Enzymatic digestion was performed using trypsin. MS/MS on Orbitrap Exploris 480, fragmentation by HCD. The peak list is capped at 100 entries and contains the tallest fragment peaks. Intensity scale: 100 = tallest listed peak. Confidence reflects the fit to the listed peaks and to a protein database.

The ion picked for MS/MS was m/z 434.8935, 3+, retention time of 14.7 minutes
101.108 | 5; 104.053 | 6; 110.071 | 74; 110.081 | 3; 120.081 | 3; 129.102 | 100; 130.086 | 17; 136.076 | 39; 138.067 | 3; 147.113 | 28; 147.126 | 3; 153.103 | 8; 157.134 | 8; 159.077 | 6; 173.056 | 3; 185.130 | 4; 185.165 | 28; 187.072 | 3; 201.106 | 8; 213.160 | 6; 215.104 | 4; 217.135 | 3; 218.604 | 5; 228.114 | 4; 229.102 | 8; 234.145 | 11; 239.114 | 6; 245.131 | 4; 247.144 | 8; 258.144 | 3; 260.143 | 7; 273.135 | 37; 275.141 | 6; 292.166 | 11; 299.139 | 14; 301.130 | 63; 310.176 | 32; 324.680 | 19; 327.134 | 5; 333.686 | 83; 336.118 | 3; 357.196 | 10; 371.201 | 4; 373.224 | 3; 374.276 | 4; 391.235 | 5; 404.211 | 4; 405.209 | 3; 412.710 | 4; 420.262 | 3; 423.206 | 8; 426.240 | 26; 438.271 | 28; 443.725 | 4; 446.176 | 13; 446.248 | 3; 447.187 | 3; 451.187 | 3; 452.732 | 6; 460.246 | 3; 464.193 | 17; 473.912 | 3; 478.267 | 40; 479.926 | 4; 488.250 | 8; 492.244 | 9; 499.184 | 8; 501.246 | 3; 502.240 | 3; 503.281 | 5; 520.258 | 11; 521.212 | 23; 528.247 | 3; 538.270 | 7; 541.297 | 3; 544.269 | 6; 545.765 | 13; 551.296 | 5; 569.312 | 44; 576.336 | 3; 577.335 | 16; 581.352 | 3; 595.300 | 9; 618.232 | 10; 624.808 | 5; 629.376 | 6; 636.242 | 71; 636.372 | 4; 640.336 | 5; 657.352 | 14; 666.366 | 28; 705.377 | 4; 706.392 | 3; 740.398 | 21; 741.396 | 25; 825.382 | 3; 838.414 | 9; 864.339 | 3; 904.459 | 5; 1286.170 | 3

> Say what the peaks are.
147.113 is y1; 404.211 is y3; 503.281 is y4; 640.336 is y5; 741.396 is y6; 371.201 is y6++; 904.459 is y7; 452.732 is y7++; 488.250 is y8++; 545.765 is y9++; 595.300 is y10++; 213.160 is b2; 129.102 is y1-H2O; 130.086 is y1-NH3; 258.144 is y2-H2O; 443.725 is y7-H2O++; 310.176 is b3-H2O; 544.269 is b5-H2O; 185.165 is a2; 451.187 is internal DAYT; 501.246 is internal YTHV; 101.108 is imm. K; 110.071 is imm. H; 136.076 is imm. Y

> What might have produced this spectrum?
LVDAYTHVQEK (99%)
Likely also present: HYYGDPMKYK [z=3] - 301.130 is b2; 438.271 is y3; 464.193 is b3; 569.312 is y4; 636.242 is b5; 666.366 is y5; 838.414 is y7; 864.339 is b7